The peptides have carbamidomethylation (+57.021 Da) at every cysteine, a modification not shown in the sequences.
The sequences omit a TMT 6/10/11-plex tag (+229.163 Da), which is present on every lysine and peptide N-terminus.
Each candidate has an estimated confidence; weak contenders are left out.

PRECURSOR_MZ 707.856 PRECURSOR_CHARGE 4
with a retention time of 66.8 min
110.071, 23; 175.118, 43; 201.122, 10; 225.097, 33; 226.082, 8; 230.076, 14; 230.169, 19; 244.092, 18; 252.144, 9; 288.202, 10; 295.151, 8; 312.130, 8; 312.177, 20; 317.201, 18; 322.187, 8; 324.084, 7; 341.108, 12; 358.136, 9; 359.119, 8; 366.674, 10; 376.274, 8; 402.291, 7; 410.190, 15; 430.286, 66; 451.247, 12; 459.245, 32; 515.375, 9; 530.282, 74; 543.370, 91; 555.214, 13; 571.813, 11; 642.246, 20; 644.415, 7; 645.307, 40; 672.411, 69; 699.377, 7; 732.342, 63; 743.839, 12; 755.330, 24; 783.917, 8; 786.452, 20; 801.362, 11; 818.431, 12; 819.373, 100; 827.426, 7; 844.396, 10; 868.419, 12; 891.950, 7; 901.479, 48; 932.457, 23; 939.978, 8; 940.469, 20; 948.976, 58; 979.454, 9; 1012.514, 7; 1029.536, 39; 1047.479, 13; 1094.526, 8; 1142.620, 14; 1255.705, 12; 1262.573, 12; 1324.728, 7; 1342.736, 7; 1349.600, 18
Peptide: SLLENDQLLSHSSQDLSSDAFHR, probability 0.99
Modifications: only the fixed ones | Formula: C117[13C]4H191N34[15N]O43 | Protein's organism: Mus musculus | Observed mass: 2827.395 Da | Order not fixed by the main ion series: none
Identified fragments:
175.12  y1
312.18  y2
459.25  y3
530.28  y4
645.31  y5
732.34  y6
366.67  y6 2+
819.37  y7
410.19  y7 2+
932.46  y8
1047.48  y9
1262.57  y11
1349.60  y12
743.84  y13 2+
317.20  b1
430.29  b2
543.37  b3
672.41  b4
786.45  b5
901.48  b6
1029.54  b7
1142.62  b8
1255.71  b9
1342.74  b10
783.92  b12 2+
827.43  b13 2+
948.98  b15 2+
295.15  y2-NH3
801.36  y7-H2O
1012.51  b7-NH3
1324.73  b10-H2O
818.43  b13-H2O 2+
939.98  b15-H2O 2+
940.47  b15-NH3 2+
402.29  a2
515.38  a3
644.42  a4
201.12  int. LS
225.10  int. SH
226.08  int. EN-H2O
230.08  int. ND
244.09  int. EN
312.13  int. SHS
341.11  int. END-H2O
358.14  int. NDQ
359.12  int. END
110.07  H immonium
230.17  intact tag

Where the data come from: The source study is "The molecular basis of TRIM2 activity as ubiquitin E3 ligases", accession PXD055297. Species listed for the study: Homo sapiens and Mus musculus. The sample: method: TMT isobaric labelling, high pH reversed-phase fractionation, nanoLC-MS/MS DDA; fraction: fraction 10. The protein sample was treated with trypsin for digestion. Ion dissociation was performed by HCD.